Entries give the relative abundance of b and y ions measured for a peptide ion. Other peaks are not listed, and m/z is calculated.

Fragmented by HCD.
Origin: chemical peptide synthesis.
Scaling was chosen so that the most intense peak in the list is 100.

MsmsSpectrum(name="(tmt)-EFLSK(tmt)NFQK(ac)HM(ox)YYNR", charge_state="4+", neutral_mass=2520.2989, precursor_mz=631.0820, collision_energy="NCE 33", moz=np.array([175.119, 289.162, 359.213, 450.195, 452.225, 506.281, 532.331, 535.248, 541.648, 587.335, 589.353, 636.346, 662.887, 690.701, 706.397, 726.916, 783.070, 811.969, 880.498, 899.383, 1069.488]), h=np.array([23, 8, 9, 31, 25, 15, 29, 13, 40, 75, 70, 30, 50, 11, 6, 100, 7, 87, 4, 22, 5]), assignment=["y1+", "y2+", "b1+", "y6++", "y3+", "b2+", "b5++", "y7++", "b9+++", "b10+++", "b6++", "b11+++", "b7++", "b12+++", "b4+", "b8++", "b14+++", "b9++", "b10++", "y6+", "y7+"])

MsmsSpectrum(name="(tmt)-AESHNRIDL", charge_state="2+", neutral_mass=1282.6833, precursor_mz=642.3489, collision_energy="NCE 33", moz=np.array([301.207, 384.696, 430.250, 462.746, 516.314, 517.282, 519.288, 576.802, 630.357, 654.341, 767.416, 768.384, 854.448, 983.490]), h=np.array([6, 3, 9, 21, 3, 4, 11, 100, 3, 5, 3, 4, 10, 4]), assignment=["b1+", "b5++", "b2+", "b6++", "y4+", "b3+", "b7++", "b8++", "y5+", "b4+", "y6+", "b5+", "y7+", "y8+"])

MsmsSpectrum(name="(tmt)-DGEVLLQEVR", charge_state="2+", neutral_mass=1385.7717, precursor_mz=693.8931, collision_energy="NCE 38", moz=np.array([175.119, 274.187, 345.197, 402.219, 403.230, 531.261, 630.330, 644.373, 743.414, 757.457, 856.498, 984.556, 985.568, 1042.589, 1113.599]), h=np.array([64, 100, 32, 7, 8, 48, 74, 12, 86, 11, 55, 17, 10, 43, 20]), assignment=["y1+", "y2+", "b1+", "b2+", "y3+", "b3+", "b4+", "y5+", "b5+", "y6+", "b6+", "b7+", "y8+", "y9+", "b8+"])

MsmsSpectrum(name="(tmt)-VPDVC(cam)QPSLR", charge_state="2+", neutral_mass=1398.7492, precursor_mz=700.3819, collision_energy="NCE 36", moz=np.array([175.119, 288.203, 329.239, 472.288, 536.266, 541.318, 600.346, 640.387, 760.377, 800.417, 859.445, 928.476, 974.472, 1071.525, 1112.561, 1225.645]), h=np.array([14, 1, 64, 8, 4, 20, 3, 8, 6, 6, 41, 9, 5, 100, 2, 3]), assignment=["y1+", "y2+", "b1+", "y4+", "y9++", "b3+", "y5+", "b4+", "y6+", "b5+", "y7+", "b6+", "y8+", "y9+", "b8+", "b9+"])

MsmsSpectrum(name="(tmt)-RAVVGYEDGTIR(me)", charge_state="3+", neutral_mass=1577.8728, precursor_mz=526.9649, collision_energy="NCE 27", moz=np.array([189.135, 193.639, 229.158, 278.692, 302.219, 328.226, 356.737, 403.266, 434.214, 438.269, 460.288, 462.725, 502.790, 560.303, 575.315, 588.814, 639.338, 695.880, 704.357, 867.421, 924.442]), h=np.array([33, 3, 3, 6, 4, 8, 9, 4, 3, 11, 58, 3, 34, 100, 31, 5, 26, 21, 16, 4, 6]), assignment=["y1+", "b1++", "b2++", "b3++", "y2+", "b4++", "b5++", "y3+", "y7++", "b6++", "y4+", "y8++", "b7++", "b8++", "y5+", "b9++", "b10++", "b11++", "y6+", "y7+", "y8+"])

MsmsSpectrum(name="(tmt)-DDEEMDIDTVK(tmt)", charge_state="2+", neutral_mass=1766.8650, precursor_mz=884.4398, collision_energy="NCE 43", moz=np.array([345.197, 376.276, 460.224, 475.344, 576.392, 589.267, 691.419, 718.309, 804.503, 849.350, 919.530, 964.377, 1050.570, 1077.461, 1179.613, 1192.488, 1293.535]), h=np.array([46, 83, 100, 21, 49, 44, 15, 53, 11, 14, 4, 92, 4, 6, 2, 33, 5]), assignment=["b1+", "y1+", "b2+", "y2+", "y3+", "b3+", "y4+", "b4+", "y5+", "b5+", "y6+", "b6+", "y7+", "b7+", "y8+", "b8+", "b9+"])

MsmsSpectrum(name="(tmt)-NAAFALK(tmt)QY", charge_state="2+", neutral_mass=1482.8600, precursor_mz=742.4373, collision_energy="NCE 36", moz=np.array([310.140, 344.213, 415.250, 486.287, 587.871, 633.356, 651.900, 667.398, 704.393, 780.482, 817.477, 851.519, 998.587, 1069.624, 1140.661]), h=np.array([2, 70, 66, 85, 81, 84, 59, 68, 100, 46, 74, 57, 54, 45, 33]), assignment=["y2+", "b1+", "b2+", "b3+", "b7++", "b4+", "b8++", "y3+", "b5+", "y4+", "b6+", "y5+", "y6+", "y7+", "y8+"])

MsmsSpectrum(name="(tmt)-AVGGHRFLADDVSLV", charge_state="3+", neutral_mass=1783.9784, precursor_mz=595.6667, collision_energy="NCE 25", moz=np.array([118.086, 231.170, 318.202, 534.319, 569.838, 627.351, 684.865, 734.399, 777.915, 834.457]), h=np.array([10, 24, 5, 4, 3, 9, 46, 46, 100, 22]), assignment=["y1+", "y2+", "y3+", "b8++", "b9++", "b10++", "b11++", "b12++", "b13++", "b14++"])

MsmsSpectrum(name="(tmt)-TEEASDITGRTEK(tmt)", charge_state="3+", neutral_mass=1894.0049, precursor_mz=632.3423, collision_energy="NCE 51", moz=np.array([253.163, 331.218, 376.276, 410.248, 460.260, 460.772, 505.318, 517.314, 589.303, 606.366, 645.330, 653.862, 660.340, 718.383, 747.372, 862.399, 920.536, 975.483, 1076.531, 1133.552]), h=np.array([1, 41, 60, 3, 68, 2, 29, 9, 100, 34, 6, 2, 39, 2, 23, 98, 2, 5, 2, 4]), assignment=["y2++", "b1+", "y1+", "y5++", "b2+", "y6++", "y2+", "y7++", "b3+", "y3+", "b10++", "y10++", "b4+", "y11++", "b5+", "b6+", "y6+", "b7+", "b8+", "b9+"])

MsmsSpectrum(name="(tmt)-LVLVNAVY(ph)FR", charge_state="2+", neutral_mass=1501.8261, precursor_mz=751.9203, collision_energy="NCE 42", moz=np.array([175.119, 322.187, 343.254, 442.323, 555.407, 565.217, 654.475, 664.285, 735.323, 768.518, 839.555, 849.365, 938.624, 948.434, 1061.518, 1160.586]), h=np.array([83, 12, 100, 71, 52, 8, 24, 6, 11, 25, 16, 11, 4, 9, 10, 8]), assignment=["y1+", "y2+", "b1+", "b2+", "b3+", "y3+", "b4+", "y4+", "y5+", "b5+", "b6+", "y6+", "b7+", "y7+", "y8+", "y9+"])

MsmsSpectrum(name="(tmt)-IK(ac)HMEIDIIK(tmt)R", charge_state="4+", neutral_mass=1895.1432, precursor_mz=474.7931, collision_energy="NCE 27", moz=np.array([175.119, 323.234, 325.713, 343.254, 379.776, 391.233, 437.290, 455.755, 461.938, 493.832, 512.297, 513.360, 558.353, 569.810, 574.684, 623.873, 626.352, 650.419, 692.403]), h=np.array([7, 2, 66, 3, 78, 14, 9, 28, 10, 40, 5, 18, 85, 50, 11, 100, 4, 20, 10]), assignment=["y1+", "y3++", "b3++", "b1+", "y4++", "b4++", "y5++", "b5++", "y9+++", "y6++", "b6++", "b2+", "y7++", "b7++", "b10+++", "y8++", "b8++", "b3+", "y9++"])